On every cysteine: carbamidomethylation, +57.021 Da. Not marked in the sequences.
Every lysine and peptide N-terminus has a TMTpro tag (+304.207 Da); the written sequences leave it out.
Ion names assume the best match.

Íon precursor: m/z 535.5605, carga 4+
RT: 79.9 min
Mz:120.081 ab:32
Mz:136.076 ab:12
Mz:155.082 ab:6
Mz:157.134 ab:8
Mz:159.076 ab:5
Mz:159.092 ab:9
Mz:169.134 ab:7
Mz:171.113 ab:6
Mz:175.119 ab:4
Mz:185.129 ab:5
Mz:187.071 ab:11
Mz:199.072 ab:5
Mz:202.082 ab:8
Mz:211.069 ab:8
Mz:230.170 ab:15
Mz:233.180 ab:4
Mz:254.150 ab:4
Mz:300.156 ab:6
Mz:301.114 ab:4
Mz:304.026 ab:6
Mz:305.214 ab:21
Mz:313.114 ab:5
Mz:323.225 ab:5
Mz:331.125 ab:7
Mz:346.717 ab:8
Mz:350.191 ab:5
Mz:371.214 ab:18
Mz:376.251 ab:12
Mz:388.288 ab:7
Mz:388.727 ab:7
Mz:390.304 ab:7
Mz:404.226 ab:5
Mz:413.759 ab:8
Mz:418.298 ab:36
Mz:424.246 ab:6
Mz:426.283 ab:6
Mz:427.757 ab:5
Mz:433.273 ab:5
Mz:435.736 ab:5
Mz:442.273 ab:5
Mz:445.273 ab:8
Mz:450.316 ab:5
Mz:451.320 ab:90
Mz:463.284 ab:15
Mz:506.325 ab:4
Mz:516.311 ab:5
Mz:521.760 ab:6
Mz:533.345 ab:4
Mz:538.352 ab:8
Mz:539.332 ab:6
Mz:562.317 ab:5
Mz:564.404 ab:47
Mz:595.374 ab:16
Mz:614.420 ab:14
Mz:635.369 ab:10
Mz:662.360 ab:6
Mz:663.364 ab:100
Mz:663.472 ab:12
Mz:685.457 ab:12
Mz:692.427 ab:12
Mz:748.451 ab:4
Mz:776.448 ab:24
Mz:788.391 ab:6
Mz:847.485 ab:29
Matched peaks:
* 451.32 = y1 +K
* 564.40 = y2 +L
* 663.47 = y3 +V
* 376.25 = b1 +A
* 463.28 = b2 +S
* 663.36 = b4 +AE
* 776.45 = b5 +L
* 847.49 = b6 +A
* 445.27 = b2-H2O
* 516.31 = b3-H2O
* 506.33 = a3
* 635.37 = a4
* 748.45 = a5
* 157.13 = internal-LA-CO
* 159.08 = internal-SA
* 171.11 = internal-LG
* 185.13 = internal-LA
* 187.07 = internal-GE
* 202.08 = internal-NS
* 300.16 = internal-LGE
* 301.11 = internal-GEN
* 313.11 = internal-ENS-H2O
* 331.13 = internal-ENS
* 305.21 = cleaved tag
Candidate: ASAELALGENSEVLK
Estimated confidence: confident, 99%
Modifications: only the fixed ones; Monoisotopic mass: 2138.2080 Da; Precursor mass error: +2.3 ppm; Bonds covered: 8 of 14; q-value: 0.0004; Measured neutral mass: 2138.213 Da; Residues the ladder does not order: A3-E4, L7-E12

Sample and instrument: Biological source: Rattus norvegicus. Tissue lysed in RIPA buffer with inhibitors; SP3 digestion with trypsin; TMTpro 16-plex labelling; two fractions; nano-LC (UltiMate 3000, NanoMate ESI) on Q Exactive HF, top-15 data-dependent acquisition. Sample details: strain: Wistar (RjHan:WI), male; material: liver; fraction: 2. Digestion protease: trypsin. Instrument: Q Exactive HF, HCD.